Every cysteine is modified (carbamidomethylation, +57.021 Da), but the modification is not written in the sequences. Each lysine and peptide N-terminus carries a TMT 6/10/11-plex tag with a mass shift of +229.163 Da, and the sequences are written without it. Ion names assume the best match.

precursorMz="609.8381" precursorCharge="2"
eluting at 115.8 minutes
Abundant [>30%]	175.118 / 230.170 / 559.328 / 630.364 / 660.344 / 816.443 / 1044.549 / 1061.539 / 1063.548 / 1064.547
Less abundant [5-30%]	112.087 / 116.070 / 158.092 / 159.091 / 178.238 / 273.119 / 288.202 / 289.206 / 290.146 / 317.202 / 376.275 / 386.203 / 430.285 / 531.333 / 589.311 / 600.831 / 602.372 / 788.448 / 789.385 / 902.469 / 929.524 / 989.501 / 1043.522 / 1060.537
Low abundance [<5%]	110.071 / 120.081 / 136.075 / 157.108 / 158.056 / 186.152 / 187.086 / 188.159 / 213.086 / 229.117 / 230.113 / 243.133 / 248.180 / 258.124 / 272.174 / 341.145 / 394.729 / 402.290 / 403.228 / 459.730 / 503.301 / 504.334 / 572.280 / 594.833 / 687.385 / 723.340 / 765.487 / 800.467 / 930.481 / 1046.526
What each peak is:
175.118 → y1 +R
290.146 → y2 +D
403.228 → y3 +L
589.311 → y4 +W
660.344 → y5 +A
789.385 → y6 +E
902.469 → y7 +L
317.202 → b1 +S
430.285 → b2 +L
559.328 → b3 +E
630.364 → b4 +A
816.443 → b5 +W
929.524 → b6 +L
1044.549 → b7 +D
157.108 → y1-H2O
158.092 → y1-NH3
273.119 → y2-NH3
386.203 → y3-NH3
572.280 → y4-NH3
289.206 → a1
402.290 → a2
531.333 → a3
602.372 → a4
788.448 → a5
600.831 → parent-H2O++
229.117 → int. LD
243.133 → int. LE
258.124 → int. AW
112.087 → imm. R-NH3
159.091 → imm. W
230.170 → tag ion
Peptide candidates:
1. SLEAWLDR - very strong
PTMs: only the fixed ones
Elemental formula: C52[13C]4H88N13[15N]O16
Backbone bonds with an ion: 7 of 7
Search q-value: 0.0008
From protein: 3-hydroxyanthranilate 3,4-dioxygenase (HAAO, A0ABI7XLV2)
Stretches of unproven order: none

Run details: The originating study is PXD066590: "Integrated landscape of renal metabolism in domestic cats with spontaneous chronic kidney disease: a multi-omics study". The sample under study is from Felis catus. Sample details: material: kidney cortex. Proteins were subjected to digestion with trypsin. Source instrument: Orbitrap Fusion Lumos.